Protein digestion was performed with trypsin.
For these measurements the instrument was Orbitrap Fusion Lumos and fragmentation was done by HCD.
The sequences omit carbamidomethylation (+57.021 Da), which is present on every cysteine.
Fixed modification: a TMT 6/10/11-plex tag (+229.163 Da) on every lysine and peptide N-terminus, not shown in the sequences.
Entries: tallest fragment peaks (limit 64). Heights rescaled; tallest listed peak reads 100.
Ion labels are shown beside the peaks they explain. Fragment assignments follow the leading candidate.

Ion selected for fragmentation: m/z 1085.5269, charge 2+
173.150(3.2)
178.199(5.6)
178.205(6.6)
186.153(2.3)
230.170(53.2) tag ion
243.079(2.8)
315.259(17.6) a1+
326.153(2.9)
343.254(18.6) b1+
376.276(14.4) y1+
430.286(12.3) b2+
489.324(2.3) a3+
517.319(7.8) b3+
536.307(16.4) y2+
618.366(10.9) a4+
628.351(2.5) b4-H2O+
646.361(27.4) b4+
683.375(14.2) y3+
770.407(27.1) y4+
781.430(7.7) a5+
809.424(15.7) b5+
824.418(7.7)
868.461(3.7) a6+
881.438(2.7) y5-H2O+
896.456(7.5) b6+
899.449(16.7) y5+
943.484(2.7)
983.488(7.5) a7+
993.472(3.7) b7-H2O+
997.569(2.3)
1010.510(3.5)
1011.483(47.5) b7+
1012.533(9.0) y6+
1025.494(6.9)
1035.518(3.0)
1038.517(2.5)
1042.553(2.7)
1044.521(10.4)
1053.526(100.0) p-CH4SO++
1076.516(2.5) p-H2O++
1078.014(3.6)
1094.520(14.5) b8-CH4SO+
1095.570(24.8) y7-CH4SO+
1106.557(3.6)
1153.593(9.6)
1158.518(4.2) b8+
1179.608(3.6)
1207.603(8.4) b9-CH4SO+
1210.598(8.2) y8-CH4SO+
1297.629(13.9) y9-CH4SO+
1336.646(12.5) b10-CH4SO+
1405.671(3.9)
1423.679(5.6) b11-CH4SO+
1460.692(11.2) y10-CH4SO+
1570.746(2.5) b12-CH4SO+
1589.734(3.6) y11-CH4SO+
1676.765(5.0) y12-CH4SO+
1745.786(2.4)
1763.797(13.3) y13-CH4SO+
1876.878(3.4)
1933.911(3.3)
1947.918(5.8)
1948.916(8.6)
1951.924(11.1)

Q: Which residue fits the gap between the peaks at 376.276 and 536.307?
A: The residue matching the gap of 160.031 is cysteine (C) with carbamidomethylation, residue mass 160.031.

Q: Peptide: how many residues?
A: The peptide is 14 residues long.

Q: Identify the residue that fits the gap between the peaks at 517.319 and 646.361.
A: Difference 129.042, in line with glutamate (E) (residue mass 129.043).

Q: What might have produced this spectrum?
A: ISSEYSDM(+15.99)IESFCK
Probability correct: 0.99